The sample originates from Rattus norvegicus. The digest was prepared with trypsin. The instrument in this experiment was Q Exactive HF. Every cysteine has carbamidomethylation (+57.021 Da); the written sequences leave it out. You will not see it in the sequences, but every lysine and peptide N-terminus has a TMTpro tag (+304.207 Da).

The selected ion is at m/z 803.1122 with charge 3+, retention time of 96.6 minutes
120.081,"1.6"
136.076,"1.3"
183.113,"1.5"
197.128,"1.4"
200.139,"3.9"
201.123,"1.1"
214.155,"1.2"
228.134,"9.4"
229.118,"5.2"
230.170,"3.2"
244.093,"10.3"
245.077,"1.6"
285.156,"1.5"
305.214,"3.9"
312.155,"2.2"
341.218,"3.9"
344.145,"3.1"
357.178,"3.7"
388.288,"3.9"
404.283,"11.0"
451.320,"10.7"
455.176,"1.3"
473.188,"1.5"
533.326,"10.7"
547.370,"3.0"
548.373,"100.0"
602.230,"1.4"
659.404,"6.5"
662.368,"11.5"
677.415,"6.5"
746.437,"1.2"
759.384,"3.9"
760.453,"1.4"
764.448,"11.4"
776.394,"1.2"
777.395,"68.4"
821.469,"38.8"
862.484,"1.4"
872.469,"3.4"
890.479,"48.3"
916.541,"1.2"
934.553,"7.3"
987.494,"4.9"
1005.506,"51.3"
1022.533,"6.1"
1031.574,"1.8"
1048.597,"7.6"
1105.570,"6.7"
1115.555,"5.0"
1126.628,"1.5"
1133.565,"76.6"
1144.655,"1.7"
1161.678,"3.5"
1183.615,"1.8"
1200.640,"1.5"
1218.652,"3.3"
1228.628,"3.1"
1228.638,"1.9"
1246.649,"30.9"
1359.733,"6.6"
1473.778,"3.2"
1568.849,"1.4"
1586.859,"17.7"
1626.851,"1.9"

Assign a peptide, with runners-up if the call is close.
VEEDLDQILNLGSEPK
Chance of being right: 99%

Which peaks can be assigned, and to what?
y1	451.32
y2	548.37
y3	677.42
y4	764.45
y5	821.47
y6	934.55
y7	1048.60
y8	1161.68
b1	404.28
b2	533.33
b3	662.37
b4	777.40
b5	890.48
b6	1005.51
b7	1133.57
b8	1246.65
b9	1359.73
b10	1473.78
b11	1586.86
y3-H2O	659.40
y4-H2O	746.44
y6-H2O	916.54
y7-NH3	1031.57
y8-NH3	1144.66
b4-H2O	759.38
b5-H2O	872.47
b6-H2O	987.49
b7-H2O	1115.56
b8-H2O	1228.64
b11-H2O	1568.85
b12-NH3	1626.85
a5	862.48
a7	1105.57
a8	1218.65
internal-LN-CO	200.14
internal-DL-CO	201.12
internal-LN	228.13
internal-DL	229.12
internal-DQ	244.09
internal-ED	245.08
internal-NLG	285.16
internal-ILN	341.22
internal-DLD	344.15
internal-LDQ	357.18
internal-EDLD	473.19
intact tag	305.21